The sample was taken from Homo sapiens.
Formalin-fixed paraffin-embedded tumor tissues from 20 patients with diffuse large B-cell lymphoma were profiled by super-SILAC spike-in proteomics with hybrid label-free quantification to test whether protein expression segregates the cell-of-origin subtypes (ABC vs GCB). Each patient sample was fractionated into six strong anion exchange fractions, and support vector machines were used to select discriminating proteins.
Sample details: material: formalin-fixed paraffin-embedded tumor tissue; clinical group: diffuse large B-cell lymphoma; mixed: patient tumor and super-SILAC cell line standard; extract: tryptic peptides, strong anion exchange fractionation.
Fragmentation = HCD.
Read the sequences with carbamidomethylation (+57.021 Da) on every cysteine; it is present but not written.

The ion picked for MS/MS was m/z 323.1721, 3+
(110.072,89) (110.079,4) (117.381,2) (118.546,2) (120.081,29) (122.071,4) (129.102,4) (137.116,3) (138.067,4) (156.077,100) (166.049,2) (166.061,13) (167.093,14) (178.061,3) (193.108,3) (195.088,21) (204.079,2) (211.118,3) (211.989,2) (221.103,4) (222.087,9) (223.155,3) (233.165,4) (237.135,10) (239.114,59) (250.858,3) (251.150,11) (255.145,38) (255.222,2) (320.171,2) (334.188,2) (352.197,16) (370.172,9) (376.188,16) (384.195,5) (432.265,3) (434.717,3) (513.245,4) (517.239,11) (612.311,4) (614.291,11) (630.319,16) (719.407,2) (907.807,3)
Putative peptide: VTHLFDVH
Confidence: 0.99
Modifications: none
Monoisotopic mass: 966.4923 Da
Precursor mass error: +2.2 ppm
Intensity explained: 79%
Bond coverage: 7 of 7
Protein's organism: Homo sapiens
Observed mass: 966.494 Da
Order not shown by the fragments: none
Assigned peaks:
- 156.077: y1
- 255.145: y2
- 370.172: y3
- 517.239: y4
- 630.319: y5
- 384.195: y6++
- 434.717: y7++
- 138.067: y1-H2O
- 237.135: y2-H2O
- 612.311: y5-H2O
- 320.171: b3-H2O
- 211.118: int(TH-CO)
- 221.103: int(TH-H2O)
- 223.155: int(HL-CO)
- 239.114: int(TH)
- 251.150: int(HL)
- 334.188: int(THL-H2O)
- 352.197: int(THL)
- 376.188: int(LFD)
- 513.245: int(HLFD)
- 110.072: immonium H
- 120.081: immonium F